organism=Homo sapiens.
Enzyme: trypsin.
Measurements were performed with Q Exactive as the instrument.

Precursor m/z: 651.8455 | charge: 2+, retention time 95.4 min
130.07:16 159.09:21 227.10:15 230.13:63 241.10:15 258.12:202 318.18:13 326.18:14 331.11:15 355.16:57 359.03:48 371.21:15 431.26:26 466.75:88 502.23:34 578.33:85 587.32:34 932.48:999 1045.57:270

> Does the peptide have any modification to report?
Nope.

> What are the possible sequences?
WALPEQFLGNK
Certainty: confident, 99%
Other possibilities: nothing close

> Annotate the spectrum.
* 159.09 = W immonium
* 227.10 = int. PE
* 230.13 = a2
* 258.12 = b2
* 318.18 = y3
* 355.16 = int. PEQ
* 371.21 = b3
* 431.26 = y4
* 466.75 = y8++
* 502.23 = int. PEQF
* 578.33 = y5
* 932.48 = y8
* 1045.57 = y9

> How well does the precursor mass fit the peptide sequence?
Theory gives m/z 651.8457; the error is then -0.3 ppm.

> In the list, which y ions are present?
y3, y4, y5, y8 and y9.

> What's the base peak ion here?
Ion y8 is the peak at m/z 932.48: the last 8 residues (PEQFLGNK), charge 1+.

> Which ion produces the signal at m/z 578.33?
m/z 578.33 is y5: the last 5 residues (FLGNK), charge 1+.